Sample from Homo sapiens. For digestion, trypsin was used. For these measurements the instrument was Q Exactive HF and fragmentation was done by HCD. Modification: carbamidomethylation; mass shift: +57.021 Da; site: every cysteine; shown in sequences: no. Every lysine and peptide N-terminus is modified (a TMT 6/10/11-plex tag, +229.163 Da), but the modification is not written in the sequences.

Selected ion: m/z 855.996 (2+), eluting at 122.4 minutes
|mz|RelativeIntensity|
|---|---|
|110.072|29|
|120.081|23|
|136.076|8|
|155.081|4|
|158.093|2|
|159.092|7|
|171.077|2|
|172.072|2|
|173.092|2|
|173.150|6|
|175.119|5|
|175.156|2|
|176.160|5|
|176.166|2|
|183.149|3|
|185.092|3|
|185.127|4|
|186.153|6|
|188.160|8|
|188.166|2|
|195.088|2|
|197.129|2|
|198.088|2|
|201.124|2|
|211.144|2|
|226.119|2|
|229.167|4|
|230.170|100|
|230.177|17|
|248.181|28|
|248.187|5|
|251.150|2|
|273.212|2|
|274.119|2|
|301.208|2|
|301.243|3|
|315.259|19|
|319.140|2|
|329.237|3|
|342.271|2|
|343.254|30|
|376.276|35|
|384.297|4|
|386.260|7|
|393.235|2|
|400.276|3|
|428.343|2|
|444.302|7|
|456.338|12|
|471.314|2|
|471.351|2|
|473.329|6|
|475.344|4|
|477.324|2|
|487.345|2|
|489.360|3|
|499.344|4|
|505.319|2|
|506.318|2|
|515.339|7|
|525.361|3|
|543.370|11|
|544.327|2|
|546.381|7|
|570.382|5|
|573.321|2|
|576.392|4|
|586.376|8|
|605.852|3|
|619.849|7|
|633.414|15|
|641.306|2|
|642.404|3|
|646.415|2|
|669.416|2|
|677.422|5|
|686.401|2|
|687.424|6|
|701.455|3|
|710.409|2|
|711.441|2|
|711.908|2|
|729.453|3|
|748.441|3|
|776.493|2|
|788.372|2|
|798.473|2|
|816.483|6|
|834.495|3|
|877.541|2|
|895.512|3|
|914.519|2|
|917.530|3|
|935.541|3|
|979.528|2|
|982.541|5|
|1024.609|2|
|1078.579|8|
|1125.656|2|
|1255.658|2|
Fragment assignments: 376.276: y1 +K, 475.344: y2 +V, 576.392: y3 +T, 633.414: y4 +G, 748.441: y5 +D, 895.512: y6 +F, 982.541: y7 +S, 1255.658: y9 +SW, 343.254: b1 +L, 456.338: b2 +L, 543.370: b3 +S, 729.453: b4 +W, 816.483: b5 +S, 1078.579: b7 +FD, 525.361: b3-H2O, 711.441: b4-H2O, 798.473: b5-H2O, 315.259: a1, 428.343: a2, 701.455: a4, 120.081: imm(F), 159.092: imm(W), 230.170: whole tag
ID: LLSWSFDGTVK [near certain, 99%]
Mods: only the fixed ones
Theoretical neutral mass: 1709.9758 Da
Bond coverage: 10 of 10
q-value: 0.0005
Neutral mass: 1709.977 Da
Stretches of unproven order: none
Probably mixed in: LTAATFTVMGLK [z=2] - 444.302: b2, 489.360: y2, 515.339: b3, 546.381: y3, 586.376: b4, 677.422: y4, 687.424: b5, 776.493: y5, 834.495: b6, 877.541: y6, 935.541: b7, 1024.609: y7, 1125.656: y8